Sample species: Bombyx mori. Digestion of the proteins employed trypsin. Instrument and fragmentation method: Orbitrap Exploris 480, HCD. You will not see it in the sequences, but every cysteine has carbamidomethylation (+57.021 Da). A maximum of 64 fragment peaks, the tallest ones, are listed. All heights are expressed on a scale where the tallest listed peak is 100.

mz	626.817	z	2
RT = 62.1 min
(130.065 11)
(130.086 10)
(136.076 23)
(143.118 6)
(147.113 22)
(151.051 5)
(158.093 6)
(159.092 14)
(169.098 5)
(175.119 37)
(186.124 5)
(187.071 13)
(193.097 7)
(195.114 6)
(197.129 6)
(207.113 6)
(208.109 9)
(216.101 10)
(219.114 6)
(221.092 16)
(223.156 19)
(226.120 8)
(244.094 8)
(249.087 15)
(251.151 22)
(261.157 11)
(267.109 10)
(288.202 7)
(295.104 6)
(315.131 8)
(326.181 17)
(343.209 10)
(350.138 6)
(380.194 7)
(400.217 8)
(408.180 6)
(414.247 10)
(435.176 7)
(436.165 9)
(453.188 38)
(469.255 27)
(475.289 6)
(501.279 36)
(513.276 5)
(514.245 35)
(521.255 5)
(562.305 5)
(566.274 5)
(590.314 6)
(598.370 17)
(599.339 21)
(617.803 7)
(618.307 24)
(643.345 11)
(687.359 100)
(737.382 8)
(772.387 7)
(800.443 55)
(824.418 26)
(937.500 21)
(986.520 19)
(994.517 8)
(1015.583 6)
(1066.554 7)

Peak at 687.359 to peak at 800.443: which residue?
The gap equals 113.084 and corresponds to leucine or isoleucine (L/I), which has a residue mass of 113.084.

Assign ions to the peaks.
* 158.093 = y(1)-NH3+
* 159.092 = imm(W)
* 169.098 = int AP
* 175.119 = y(1)+
* 223.156 = int HL-CO
* 251.151 = int HL
* 267.109 = int EH
* 326.181 = y(3)-NH3+
* 343.209 = y(3)+
* 380.194 = int EHL
* 414.247 = y(4)+
* 435.176 = b(3)-H2O+
* 453.188 = b(3)+
* 469.255 = y(8)++
* 501.279 = y(5)+
* 566.274 = b(4)+
* 618.307 = precursor-NH3++
* 687.359 = y(6)+
* 800.443 = y(7)+
* 937.500 = y(8)+
* 1066.554 = y(9)+

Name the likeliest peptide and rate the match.
WEHLWSAPAR, probability 0.99
Probably mixed in: AGEGISFDTQVK (2+, m/z 626.32): y(1)+ 147.113, b(4)+ 315.131, y(4)+ 475.289, y(5)+ 590.314, y(6)+ 737.382, y(7)+ 824.418, y(9)+ 994.517